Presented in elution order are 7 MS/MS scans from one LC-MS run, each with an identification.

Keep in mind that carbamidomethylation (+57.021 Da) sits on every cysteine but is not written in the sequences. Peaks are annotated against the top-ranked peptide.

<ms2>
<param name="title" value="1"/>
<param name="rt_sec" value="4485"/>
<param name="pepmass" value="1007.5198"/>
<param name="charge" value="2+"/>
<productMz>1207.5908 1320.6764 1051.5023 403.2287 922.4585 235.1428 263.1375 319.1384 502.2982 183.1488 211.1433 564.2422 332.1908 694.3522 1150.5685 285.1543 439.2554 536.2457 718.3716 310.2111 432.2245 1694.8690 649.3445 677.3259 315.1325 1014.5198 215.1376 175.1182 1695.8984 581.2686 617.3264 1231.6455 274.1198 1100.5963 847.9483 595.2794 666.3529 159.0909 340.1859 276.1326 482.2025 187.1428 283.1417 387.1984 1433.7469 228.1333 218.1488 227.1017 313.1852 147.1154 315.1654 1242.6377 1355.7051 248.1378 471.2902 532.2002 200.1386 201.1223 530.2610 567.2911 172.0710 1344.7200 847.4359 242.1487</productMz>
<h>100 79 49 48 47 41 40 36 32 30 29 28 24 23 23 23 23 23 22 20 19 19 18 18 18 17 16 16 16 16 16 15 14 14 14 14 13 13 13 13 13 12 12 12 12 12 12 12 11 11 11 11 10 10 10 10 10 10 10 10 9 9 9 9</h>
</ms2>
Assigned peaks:
- y2, 218.15
- y3, 332.19
- y4, 403.23
- y5, 502.30
- y6, 617.33
- y7, 718.37
- y9, 922.46
- y10, 1051.50
- y11, 1150.57
- y12, 1207.59
- y13, 1320.68
- y14, 1433.75
- b2, 263.14
- b5, 581.27
- b6, 694.35
- y2-H2O, 200.14
- y2-NH3, 201.12
- y3-NH3, 315.17
- b5-NH3, 564.24
- b6-NH3, 677.33
- b8-NH3, 847.44
- a2, 235.14
- internal-GN, 172.07
- internal-NI, 228.13
- internal-GNI, 285.15
- internal-FGN, 319.14
- internal-FGNI, 432.22
- internal-YFGN, 482.20
Sequence: VYFGNILGVEGFTDVANAK
Estimated confidence: confident
Modifications: none; Precursor mass error: +2.1 ppm; Matched intensity: 60%; Protein's organism: Phaeodactylum tricornutum; Order not fixed by the main ion series: V1-Y2, F3-N5, G11-F12, A18-K19

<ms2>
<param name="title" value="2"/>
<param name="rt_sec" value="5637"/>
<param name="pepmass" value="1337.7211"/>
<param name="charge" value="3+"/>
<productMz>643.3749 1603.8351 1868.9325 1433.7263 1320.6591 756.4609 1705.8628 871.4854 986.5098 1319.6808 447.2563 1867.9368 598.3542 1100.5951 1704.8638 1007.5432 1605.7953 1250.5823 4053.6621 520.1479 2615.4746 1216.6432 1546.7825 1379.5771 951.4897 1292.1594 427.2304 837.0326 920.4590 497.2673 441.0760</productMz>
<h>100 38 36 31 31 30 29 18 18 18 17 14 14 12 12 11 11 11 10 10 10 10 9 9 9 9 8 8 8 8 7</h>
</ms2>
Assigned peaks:
- y4, 447.26
- y6, 643.37
- y7, 756.46
- y8, 871.49
- y9, 986.51
- y12, 1319.68
- y13, 1433.73
- y14, 1546.78
- y15, 1603.84
- y16, 1704.86
- y17, 1867.94
- b5, 598.35
- b19-NH3(2+), 1007.54
- internal-VAQQ, 427.23
- internal-PVSNV, 497.27
Sequence: EVLKQPQNSPLSVAQQVALIYTGINGYLDDLPVSNVK
Estimated confidence: probable
Modifications: none; Precursor mass error: +1.3 ppm; Matched intensity: 61%; Protein's organism: Phaeodactylum tricornutum; Order not fixed by the main ion series: E1-Q5, P6-I20, G26-L28, P32-V33, S34-K37

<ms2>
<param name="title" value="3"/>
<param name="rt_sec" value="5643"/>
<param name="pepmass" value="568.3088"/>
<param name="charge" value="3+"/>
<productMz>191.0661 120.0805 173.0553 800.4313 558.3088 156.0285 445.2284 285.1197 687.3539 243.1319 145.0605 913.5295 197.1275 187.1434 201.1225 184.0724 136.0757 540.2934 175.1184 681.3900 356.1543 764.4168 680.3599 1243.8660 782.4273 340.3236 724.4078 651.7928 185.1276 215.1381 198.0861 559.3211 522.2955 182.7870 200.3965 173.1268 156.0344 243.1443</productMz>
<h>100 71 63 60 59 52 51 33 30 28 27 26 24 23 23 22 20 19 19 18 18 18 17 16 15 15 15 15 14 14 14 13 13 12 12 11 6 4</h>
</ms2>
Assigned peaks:
- y2, 191.07
- b2, 215.14
- b4, 445.23
- b5, 558.31
- b7, 800.43
- b8, 913.53
- y2-H2O, 173.06
- b2-H2O, 197.13
- b5-H2O, 540.29
- b7-H2O, 782.43
- a2, 187.14
- internal-SG, 145.06
- internal-IS-CO, 173.13
- internal-AL, 185.13
- internal-IS, 201.12
- internal-EL, 243.13
Sequence: ITTELIEIISGASALDG
Estimated confidence: probable
Modifications: none; Precursor mass error: +0.5 ppm; Matched intensity: 55%; Protein's organism: Phaeodactylum tricornutum; Order not fixed by the main ion series: I1-T2, T3-E4, I6-E7, I9-L15, D16-G17

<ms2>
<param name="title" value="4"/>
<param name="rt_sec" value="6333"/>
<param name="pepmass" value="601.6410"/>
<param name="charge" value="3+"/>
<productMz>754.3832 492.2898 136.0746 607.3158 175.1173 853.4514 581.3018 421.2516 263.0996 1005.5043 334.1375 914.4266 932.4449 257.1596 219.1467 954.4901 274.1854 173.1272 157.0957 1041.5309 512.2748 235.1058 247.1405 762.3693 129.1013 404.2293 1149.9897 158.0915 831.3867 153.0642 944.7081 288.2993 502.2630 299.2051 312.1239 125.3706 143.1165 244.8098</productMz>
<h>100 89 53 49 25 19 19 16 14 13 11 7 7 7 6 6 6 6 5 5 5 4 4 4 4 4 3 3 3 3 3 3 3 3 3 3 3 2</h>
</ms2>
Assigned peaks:
- y1, 175.12
- y2, 274.19
- y3, 421.25
- y4, 492.29
- y5, 607.32
- y6, 754.38
- y7, 853.45
- y8, 954.49
- y9, 1041.53
- b2, 157.10
- b7, 512.27
- b9, 762.37
- y1-NH3, 158.09
- y2-NH3, 257.16
- y3-NH3, 404.23
- b8-H2O, 581.30
- b10-H2O, 831.39
- b11-H2O, 932.44
- a2, 129.10
- internal-VF-CO, 219.15
- internal-FD-CO, 235.11
- internal-VF, 247.14
- internal-FD, 263.10
- internal-FDA, 334.14
- Imm-Y, 136.07
Sequence: VGLGGGASYSTVFDAFVR
Estimated confidence: confident
Modifications: none; Precursor mass error: +0.7 ppm; Matched intensity: 89%; Protein's organism: Phaeodactylum tricornutum; Order not fixed by the main ion series: V1-G2, L3-A7, S8-Y9

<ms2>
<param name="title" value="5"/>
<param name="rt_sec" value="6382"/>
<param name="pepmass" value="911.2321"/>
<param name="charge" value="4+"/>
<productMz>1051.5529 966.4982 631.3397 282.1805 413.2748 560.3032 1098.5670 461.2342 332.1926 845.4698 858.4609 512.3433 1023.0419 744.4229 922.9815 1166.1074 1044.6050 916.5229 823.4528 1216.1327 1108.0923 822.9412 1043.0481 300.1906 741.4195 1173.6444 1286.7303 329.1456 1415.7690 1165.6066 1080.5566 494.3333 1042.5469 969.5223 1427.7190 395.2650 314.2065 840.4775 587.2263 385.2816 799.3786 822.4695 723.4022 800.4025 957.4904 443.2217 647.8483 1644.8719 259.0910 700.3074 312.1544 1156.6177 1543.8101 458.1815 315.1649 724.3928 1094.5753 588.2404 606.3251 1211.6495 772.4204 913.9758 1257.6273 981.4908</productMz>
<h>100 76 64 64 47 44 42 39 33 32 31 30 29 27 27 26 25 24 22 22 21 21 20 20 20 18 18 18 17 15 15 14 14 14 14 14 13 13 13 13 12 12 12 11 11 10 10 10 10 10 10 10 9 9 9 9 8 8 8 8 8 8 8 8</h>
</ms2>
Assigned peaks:
- y3, 332.19
- y4, 461.23
- y5, 560.30
- y6, 631.34
- y7, 744.42
- y8, 845.47
- y10, 1044.61
- y11, 1173.64
- y12, 1286.73
- y13, 1415.77
- y14(2+), 772.42
- y15, 1644.87
- y15(2+), 822.94
- y16(2+), 858.46
- y17(2+), 922.98
- y18(2+), 966.50
- y19(2+), 1023.04
- y20(2+), 1051.55
- y21(2+), 1108.09
- y22(2+), 1165.61
- y23(2+), 1216.13
- b3, 300.19
- b4, 413.27
- b5, 512.34
- b7, 741.42
- b8, 840.48
- b9, 969.52
- b10, 1098.57
- b11, 1211.65
- b13, 1427.72
- y3-NH3, 315.16
- y4-H2O, 443.22
- y11-NH3, 1156.62
- y17-H2O(2+), 913.98
- y18-H2O(2+), 957.49
- y20-H2O(2+), 1042.55
- b3-H2O, 282.18
- b4-H2O, 395.27
- b5-H2O, 494.33
- b7-H2O, 723.40
- b7-NH3, 724.39
- b8-H2O, 822.47
- b8-NH3, 823.45
- b10-H2O, 1080.56
- a4, 385.28
- internal-EE, 259.09
- internal-TVL, 314.21
- internal-VND, 329.15
- y20-H2O(2+) 13C, 1043.05
- y22(2+) 13C, 1166.11
Sequence: VTVLVNDVEELTDIGLSEATQELEKATLAVENAK
Estimated confidence: confident
Modifications: none; Precursor mass error: +1.6 ppm; Matched intensity: 89%; Protein's organism: Phaeodactylum tricornutum; Order not fixed by the main ion series: V1-V3, N6-D7, K25-A26, N32-K34

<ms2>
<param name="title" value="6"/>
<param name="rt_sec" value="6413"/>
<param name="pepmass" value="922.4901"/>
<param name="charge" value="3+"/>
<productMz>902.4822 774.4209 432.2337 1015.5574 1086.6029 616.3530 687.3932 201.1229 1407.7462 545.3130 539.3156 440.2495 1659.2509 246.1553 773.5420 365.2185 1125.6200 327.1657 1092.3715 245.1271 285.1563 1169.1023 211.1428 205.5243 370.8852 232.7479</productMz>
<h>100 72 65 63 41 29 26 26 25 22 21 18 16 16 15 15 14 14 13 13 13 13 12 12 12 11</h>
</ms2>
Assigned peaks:
- y2, 246.16
- y3, 432.23
- y4, 545.31
- y5, 616.35
- y6, 687.39
- y7, 774.42
- y8, 902.48
- y10, 1086.60
- y13, 1407.75
- b2, 201.12
- b10, 1015.56
- b4-H2O, 327.17
- b5-H2O, 440.25
- b6-H2O, 539.32
Sequence: TVGSIVVMIDLVMGYTAIQSAAIWAR
Estimated confidence: probable
Modifications: none; Precursor mass error: -6.2 ppm; Matched intensity: 77%; Protein's organism: Phaeodactylum tricornutum; Order not fixed by the main ion series: T1-V2, G3-D10, L11-M13, G14-T16, A17-I18, A25-R26

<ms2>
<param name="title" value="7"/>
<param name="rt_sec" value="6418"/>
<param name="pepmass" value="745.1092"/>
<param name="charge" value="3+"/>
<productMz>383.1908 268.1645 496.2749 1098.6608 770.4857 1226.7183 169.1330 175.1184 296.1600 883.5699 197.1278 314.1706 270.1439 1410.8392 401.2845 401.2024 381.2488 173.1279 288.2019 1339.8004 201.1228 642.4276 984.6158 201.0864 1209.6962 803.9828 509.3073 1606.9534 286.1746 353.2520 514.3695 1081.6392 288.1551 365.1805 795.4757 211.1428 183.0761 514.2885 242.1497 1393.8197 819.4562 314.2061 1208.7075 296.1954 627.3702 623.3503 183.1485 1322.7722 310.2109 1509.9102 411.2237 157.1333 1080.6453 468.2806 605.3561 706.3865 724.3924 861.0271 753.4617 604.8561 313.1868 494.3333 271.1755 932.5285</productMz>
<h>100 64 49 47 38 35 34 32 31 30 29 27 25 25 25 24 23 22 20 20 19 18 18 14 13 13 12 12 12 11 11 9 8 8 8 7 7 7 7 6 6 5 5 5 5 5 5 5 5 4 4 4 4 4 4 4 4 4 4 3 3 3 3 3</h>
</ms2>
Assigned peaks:
- y1, 175.12
- y2, 288.20
- y3, 401.28
- y4, 514.37
- y5, 642.43
- y6, 770.49
- y7, 883.57
- y8, 984.62
- y9, 1098.66
- y10, 1226.72
- y11, 1339.80
- y12, 1410.84
- y13, 1509.91
- y14, 1606.95
- y14(2+), 803.98
- b2, 201.09
- b3, 314.17
- b4, 401.20
- b5, 514.29
- b6, 627.37
- y2-NH3, 271.18
- y6-NH3, 753.46
- y9-H2O, 1080.65
- y9-NH3, 1081.64
- y10-H2O, 1208.71
- y10-NH3, 1209.70
- y10-H2O(2+), 604.86
- y11-NH3, 1322.77
- y12-NH3, 1393.82
- y14-NH3(2+), 795.48
- b2-H2O, 183.08
- b3-H2O, 296.16
- b4-H2O, 383.19
- b5-H2O, 496.27
- a3, 286.17
- internal-PV-CO, 169.13
- internal-SI-CO, 173.13
- internal-LP-CO, 183.15
- internal-PV, 197.13
- internal-SI, 201.12
- internal-LP, 211.14
- internal-LQ, 242.15
- internal-PVA, 268.16
- internal-SIS-H2O, 270.14
- internal-SIS, 288.16
- internal-ISL-H2O, 296.20
- internal-LPV, 310.21
- internal-ALQ, 313.19
- internal-ISL, 314.21
- internal-LPVA, 381.25
- internal-PVALQ, 509.31
- internal-PVALQN, 623.35
- y10-H2O(2+) 13C, 605.36
Sequence: [+42.0106]-ASISLLPVALQNTLQQIIIR
Estimated confidence: probable
Modifications: acetylation on the N-terminus; Precursor mass error: -6.6 ppm; Matched intensity: 95%; Protein's organism: Phaeodactylum tricornutum; Order not fixed by the main ion series: A1-S2

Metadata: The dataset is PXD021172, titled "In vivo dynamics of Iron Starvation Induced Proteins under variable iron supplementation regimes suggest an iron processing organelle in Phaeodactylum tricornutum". Organism of origin: Phaeodactylum tricornutum. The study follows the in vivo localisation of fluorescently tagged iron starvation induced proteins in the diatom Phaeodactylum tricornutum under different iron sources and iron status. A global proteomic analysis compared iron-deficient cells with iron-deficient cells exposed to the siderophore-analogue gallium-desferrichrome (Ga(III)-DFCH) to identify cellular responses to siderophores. The sample: material: cells. Protease used: trypsin. For these measurements the instrument was Q Exactive Plus.